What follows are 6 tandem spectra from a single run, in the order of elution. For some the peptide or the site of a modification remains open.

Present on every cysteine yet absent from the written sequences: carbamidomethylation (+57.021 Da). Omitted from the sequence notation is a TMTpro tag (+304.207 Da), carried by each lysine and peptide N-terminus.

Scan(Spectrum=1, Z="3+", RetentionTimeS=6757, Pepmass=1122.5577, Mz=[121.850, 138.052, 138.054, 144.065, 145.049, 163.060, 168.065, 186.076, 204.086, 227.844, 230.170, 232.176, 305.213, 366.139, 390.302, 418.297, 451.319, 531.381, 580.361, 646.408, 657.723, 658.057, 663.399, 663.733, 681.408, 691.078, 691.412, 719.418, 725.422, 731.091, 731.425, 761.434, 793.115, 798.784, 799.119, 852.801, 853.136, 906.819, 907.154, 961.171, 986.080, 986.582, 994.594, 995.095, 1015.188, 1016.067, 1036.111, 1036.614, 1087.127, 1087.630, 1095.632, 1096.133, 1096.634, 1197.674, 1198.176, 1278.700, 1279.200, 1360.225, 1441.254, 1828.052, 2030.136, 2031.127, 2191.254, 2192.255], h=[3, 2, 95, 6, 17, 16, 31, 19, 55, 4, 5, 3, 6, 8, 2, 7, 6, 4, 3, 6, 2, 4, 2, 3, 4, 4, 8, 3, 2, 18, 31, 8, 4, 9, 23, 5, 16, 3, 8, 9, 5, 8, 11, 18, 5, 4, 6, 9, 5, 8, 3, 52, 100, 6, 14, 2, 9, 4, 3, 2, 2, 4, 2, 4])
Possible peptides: no reliable match

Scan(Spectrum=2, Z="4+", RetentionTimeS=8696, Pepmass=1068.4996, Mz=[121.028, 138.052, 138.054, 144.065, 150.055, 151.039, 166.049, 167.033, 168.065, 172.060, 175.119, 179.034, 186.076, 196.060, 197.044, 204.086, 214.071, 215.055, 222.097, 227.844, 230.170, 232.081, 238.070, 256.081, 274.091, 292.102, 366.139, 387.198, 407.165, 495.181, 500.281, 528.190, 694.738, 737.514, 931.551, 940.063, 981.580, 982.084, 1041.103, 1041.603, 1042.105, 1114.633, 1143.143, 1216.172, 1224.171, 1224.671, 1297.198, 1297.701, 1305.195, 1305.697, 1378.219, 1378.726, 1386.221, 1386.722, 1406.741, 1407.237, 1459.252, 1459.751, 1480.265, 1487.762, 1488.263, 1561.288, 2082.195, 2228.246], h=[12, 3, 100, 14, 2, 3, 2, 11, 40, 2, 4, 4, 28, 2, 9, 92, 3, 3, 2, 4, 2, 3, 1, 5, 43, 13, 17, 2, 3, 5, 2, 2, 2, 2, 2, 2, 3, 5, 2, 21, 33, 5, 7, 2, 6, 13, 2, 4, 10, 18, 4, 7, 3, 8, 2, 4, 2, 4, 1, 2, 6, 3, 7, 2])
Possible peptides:
1. KIN(HexNAc5Hex4Fuc1NeuAc2)SSLQLPDR [good]
Formula: C162[13C]14H294N26[15N]4O89
Intensity explained: 79%
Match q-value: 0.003
Protein match: Semaphorin-4B (SEMA4B, Q9NPR2)
Organism: Homo sapiens
Assignments:
HexNAc fragment oxonium: 138.054
HexNAc fragment oxonium: 144.065
HexNAc-2H2O oxonium: 168.065
y1+: 175.119
HexNAc-H2O oxonium: 186.076
HexNAc oxonium: 204.086
NeuAc-H2O oxonium: 274.091
NeuAc oxonium: 292.102
HexHexNAc oxonium: 366.139
y3+: 387.198
y4+: 500.281
Hex2HexNAc oxonium: 528.190
Y1+++: 694.738
b1+: 737.514
Y0++: 940.063
Y1++: 1041.603
Y1++ 13C: 1042.105
Y1+Fuc++: 1114.633
Y2++: 1143.143
Y2+Fuc++: 1216.172
Y3++: 1224.171
Y3++ 13C: 1224.671
Y4++: 1305.195
Y4++ 13C: 1305.697
Y5++: 1386.221
Y5++ 13C: 1386.722
Y1+: 2082.195
Y1+Fuc+: 2228.246

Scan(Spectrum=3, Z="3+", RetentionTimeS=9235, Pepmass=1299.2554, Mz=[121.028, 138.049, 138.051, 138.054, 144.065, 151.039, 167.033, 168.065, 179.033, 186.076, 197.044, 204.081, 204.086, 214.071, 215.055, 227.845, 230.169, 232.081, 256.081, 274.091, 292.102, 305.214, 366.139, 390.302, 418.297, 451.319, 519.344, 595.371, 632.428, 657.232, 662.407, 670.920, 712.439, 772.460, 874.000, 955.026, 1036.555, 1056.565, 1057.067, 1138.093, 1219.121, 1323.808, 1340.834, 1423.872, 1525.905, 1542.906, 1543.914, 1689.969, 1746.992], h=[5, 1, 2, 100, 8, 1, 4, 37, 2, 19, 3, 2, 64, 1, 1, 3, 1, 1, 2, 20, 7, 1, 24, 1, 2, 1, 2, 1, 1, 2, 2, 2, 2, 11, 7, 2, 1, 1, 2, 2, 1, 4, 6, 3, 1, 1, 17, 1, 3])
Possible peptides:
1. LTLN(HexNAc5Hex5Fuc1NeuAc2)GSK isolated at M+1 [good]
Formula: C145[13C]14H266N18[15N]4O87
Intensity explained: 87%
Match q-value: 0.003
Assignments:
HexNAc fragment oxonium: 138.054
HexNAc fragment oxonium: 144.065
HexNAc-2H2O oxonium: 168.065
HexNAc-H2O oxonium: 186.076
HexNAc oxonium: 204.086
NeuAc-H2O oxonium: 274.091
NeuAc oxonium: 292.102
intact tag: 305.214
HexHexNAc oxonium: 366.139
a1+: 390.302
b1+: 418.297
y1+: 451.319
b2+: 519.344
y3+: 595.371
b3+: 632.428
HexHexNAcNeuAc oxonium: 657.232
Y0++: 670.920
Y1++: 772.460
Y2++: 874.000
Y3++: 955.026
Y0+: 1340.834
Y1+: 1543.914
Y1+Fuc+: 1689.969
Y2+: 1746.992

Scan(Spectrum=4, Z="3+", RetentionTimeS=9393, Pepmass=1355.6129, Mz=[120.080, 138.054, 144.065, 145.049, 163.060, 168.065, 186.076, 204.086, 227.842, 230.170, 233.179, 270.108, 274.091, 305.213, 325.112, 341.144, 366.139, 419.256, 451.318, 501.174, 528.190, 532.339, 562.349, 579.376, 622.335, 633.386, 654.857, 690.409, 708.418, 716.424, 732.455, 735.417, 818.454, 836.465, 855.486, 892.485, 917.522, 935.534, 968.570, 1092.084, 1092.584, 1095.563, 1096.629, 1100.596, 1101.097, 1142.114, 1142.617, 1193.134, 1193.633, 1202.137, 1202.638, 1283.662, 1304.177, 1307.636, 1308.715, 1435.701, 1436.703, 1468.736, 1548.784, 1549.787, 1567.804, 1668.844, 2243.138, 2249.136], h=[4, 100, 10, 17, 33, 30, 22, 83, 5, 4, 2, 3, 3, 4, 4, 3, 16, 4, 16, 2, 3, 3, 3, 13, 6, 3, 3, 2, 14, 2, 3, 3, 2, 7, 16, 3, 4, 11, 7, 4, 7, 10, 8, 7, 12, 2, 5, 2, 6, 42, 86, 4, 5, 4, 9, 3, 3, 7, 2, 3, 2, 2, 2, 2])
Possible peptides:
1. N(HexNAc2Hex9)LTVCPDGALFEQK [good]
Formula: C155[13C]14H276N22[15N]4O84S
Intensity explained: 77%
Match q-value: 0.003
Protein match: Sodium/potassium-transporting ATPase subunit beta-3 (ATP1B3, P54709)
Organism: Homo sapiens
Assignments:
imm F: 120.080
HexNAc fragment oxonium: 138.054
HexNAc fragment oxonium: 144.065
HexNAc-2H2O oxonium: 168.065
HexNAc-H2O oxonium: 186.076
HexNAc oxonium: 204.086
PDG internal: 270.108
intact tag: 305.213
PDGA internal: 341.144
HexHexNAc oxonium: 366.139
b1+: 419.256
y1+: 451.318
Hex2HexNAc oxonium: 528.190
b2+: 532.339
y2-NH3+: 562.349
y2+: 579.376
b3+: 633.386
y9++: 654.857
y3-H2O+: 690.409
y3+: 708.418
b4+: 732.455
y4+: 855.486
b5+: 892.485
y5+: 968.570
y7+: 1096.629
Y0++: 1100.596
Y0++ 13C: 1101.097
Y1++: 1202.137
Y1++ 13C: 1202.638
y9+: 1308.715
y10+: 1468.736
y11-H2O+: 1549.787
y11+: 1567.804
y12+: 1668.844

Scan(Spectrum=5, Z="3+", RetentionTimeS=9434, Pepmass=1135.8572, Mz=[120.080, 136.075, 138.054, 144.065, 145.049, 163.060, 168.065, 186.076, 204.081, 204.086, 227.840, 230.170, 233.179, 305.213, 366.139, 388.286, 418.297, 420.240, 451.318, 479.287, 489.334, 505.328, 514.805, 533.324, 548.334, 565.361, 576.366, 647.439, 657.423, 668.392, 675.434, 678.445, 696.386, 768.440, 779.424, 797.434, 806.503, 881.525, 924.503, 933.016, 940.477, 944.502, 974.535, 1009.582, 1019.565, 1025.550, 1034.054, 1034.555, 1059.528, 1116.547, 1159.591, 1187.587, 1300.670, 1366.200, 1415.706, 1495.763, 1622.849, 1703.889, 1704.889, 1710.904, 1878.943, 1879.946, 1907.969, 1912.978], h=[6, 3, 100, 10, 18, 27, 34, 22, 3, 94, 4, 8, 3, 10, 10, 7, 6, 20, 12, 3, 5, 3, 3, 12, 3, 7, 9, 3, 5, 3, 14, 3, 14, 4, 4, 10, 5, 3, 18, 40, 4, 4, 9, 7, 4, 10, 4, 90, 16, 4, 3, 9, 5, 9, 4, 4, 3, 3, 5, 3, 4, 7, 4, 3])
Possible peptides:
1. DIYTFDGALN(HexNAc2Hex7)K [good]
Formula: C131[13C]14H231N17[15N]4O70
Intensity explained: 71%
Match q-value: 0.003
Protein match: Leukocyte surface antigen CD47 (CD47, Q08722)
Organism: Homo sapiens
Assignments:
imm F: 120.080
imm Y: 136.075
HexNAc fragment oxonium: 138.054
HexNAc fragment oxonium: 144.065
HexNAc-2H2O oxonium: 168.065
HexNAc-H2O oxonium: 186.076
HexNAc oxonium: 204.086
intact tag: 305.213
HexHexNAc oxonium: 366.139
b1+: 420.240
y1+: 451.318
a2+: 505.328
b2+: 533.324
y2-NH3+: 548.334
y2+: 565.361
a3+: 668.392
y3+: 678.445
b3+: 696.386
b4-H2O+: 779.424
b4+: 797.434
y5+: 806.503
Y0++: 933.016
b5+: 944.502
Y1++: 1034.555
b6+: 1059.528
b7+: 1116.547
a8+: 1159.591
b8+: 1187.587
b9+: 1300.670

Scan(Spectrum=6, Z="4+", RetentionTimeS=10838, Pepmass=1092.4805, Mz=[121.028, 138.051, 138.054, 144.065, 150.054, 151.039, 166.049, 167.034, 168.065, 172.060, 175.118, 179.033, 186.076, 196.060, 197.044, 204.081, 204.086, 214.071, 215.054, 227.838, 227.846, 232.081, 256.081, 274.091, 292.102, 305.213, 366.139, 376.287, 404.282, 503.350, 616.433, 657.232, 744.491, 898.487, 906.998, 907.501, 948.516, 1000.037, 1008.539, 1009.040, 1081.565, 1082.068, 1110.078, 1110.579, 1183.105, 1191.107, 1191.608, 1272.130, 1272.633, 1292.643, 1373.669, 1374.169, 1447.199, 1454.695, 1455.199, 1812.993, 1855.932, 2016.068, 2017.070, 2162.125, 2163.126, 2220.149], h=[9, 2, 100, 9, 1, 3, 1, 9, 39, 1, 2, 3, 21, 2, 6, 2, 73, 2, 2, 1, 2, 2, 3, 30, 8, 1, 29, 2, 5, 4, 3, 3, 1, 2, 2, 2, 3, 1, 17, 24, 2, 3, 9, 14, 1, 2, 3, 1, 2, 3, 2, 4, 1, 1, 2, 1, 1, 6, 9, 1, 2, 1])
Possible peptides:
1. VVLGAN(HexNAc5Hex5Fuc1NeuAc2)GTYSCLVR [good]
Formula: C171[13C]7H293N27[15N]2O93S
Intensity explained: 86%
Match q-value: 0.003
Protein match: CD276 antigen (CD276, Q5ZPR3)
Organism: Homo sapiens
Assignments:
HexNAc fragment oxonium: 138.054
HexNAc fragment oxonium: 144.065
HexNAc-2H2O oxonium: 168.065
y1+: 175.118
HexNAc-H2O oxonium: 186.076
HexNAc oxonium: 204.086
NeuAc-H2O oxonium: 274.091
NeuAc oxonium: 292.102
intact tag: 305.213
HexHexNAc oxonium: 366.139
a1+: 376.287
b1+: 404.282
b2+: 503.350
b3+: 616.433
HexHexNAcNeuAc oxonium: 657.232
b5+: 744.491
Y0++: 906.998
Y0++ 13C: 907.501
Y1++: 1008.539
Y1++ 13C: 1009.040
Y1+Fuc++: 1081.565
Y1+Fuc++ 13C: 1082.068
Y2++: 1110.078
Y2++ 13C: 1110.579
Y2+Fuc++: 1183.105
Y3++: 1191.107
Y3++ 13C: 1191.608
Y4++: 1272.130
Y4++ 13C: 1272.633
y12-H2O+: 1292.643
Y0+: 1812.993
Y1+: 2016.068
Y1+ 13C: 2017.070
Y1+Fuc+: 2162.125
Y1+Fuc+ 13C: 2163.126

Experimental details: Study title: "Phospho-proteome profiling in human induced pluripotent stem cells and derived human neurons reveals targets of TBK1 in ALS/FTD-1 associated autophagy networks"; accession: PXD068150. Species sampled: Homo sapiens. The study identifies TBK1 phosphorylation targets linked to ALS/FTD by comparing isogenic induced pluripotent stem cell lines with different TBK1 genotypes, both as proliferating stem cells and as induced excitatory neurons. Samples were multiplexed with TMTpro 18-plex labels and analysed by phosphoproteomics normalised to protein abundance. Experimental condition: method: TMTpro 18-plex, Orbitrap HCD MS2. Proteins were cut into peptides with trypsin. Fragment ions were generated by HCD.